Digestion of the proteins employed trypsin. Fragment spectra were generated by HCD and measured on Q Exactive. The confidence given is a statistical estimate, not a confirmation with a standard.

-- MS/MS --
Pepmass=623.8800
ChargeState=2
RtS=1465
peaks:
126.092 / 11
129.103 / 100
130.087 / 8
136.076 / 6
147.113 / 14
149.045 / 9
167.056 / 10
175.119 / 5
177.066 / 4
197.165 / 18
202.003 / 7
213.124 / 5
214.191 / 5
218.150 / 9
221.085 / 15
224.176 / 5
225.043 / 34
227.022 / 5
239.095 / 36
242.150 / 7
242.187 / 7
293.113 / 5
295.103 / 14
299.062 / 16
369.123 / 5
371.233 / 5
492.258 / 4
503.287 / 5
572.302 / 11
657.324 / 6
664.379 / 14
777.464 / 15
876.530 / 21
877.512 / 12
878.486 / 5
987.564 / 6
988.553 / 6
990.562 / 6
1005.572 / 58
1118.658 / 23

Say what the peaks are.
{"129.103": "y1-H2O", "130.087": "y1-NH3", "136.076": "Y immonium", "147.113": "y1", "214.191": "a2", "224.176": "b2-H2O", "242.187": "b2", "371.233": "b3", "503.287": "y8++", "664.379": "y5", "777.464": "y6", "876.530": "y7", "987.564": "y8-H2O", "988.553": "y8-NH3", "1005.572": "y8", "1118.658": "y9"}

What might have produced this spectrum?
KIEVITRPYK (prob. 99%)

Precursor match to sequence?
Theoretical m/z = 623.8795, thus error = +0.8 ppm.